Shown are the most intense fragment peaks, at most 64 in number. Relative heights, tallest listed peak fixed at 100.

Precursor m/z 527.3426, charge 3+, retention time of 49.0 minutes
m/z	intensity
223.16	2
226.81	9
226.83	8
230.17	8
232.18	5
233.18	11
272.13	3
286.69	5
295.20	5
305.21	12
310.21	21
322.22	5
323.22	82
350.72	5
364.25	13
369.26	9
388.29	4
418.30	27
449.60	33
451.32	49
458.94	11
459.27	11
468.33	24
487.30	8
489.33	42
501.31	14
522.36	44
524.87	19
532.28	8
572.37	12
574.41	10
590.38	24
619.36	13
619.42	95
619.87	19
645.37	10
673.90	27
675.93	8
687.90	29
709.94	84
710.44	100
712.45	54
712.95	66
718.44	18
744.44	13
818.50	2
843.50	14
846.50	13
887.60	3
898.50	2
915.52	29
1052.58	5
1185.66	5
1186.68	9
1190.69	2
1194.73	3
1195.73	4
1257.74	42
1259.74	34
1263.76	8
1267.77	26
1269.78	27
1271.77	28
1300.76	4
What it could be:
* (tmtpro)-K(tmtpro)VVIVSGNR - highly likely
Modified residues: a TMTpro tag on the N-terminus and a TMTpro tag on K1; Chemical formula: C58[13C]14H128N16[15N]4O18; Precursor error: -0.4 ppm; Explained intensity: 9%; Bonds covered: 5 of 8; Protein: PhoD-like phosphatase metallophosphatase domain-containing protein (Bd2384, Q6MKK4); Stretches of unproven order: S6-R9
Annotation: 272.13 -> y2-NH3; 305.21 -> whole tag; 369.26 -> b1(2+); 468.33 -> b3(2+); 524.87 -> b4(2+); 532.28 -> y5; 574.41 -> b5(2+); 645.37 -> y6; 744.44 -> y7; 843.50 -> y8

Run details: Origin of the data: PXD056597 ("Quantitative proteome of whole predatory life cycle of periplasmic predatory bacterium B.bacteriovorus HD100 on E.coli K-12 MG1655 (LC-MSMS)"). Source organism: Bdellovibrio bacteriovorus HD100. Recorded for this sample: strain: HD100 and K-12 MG1655; material: cell pellet; genotype: wild type; medium: Ca/HEPES buffer. Digested with trypsin. Which instrument? Orbitrap Fusion Lumos.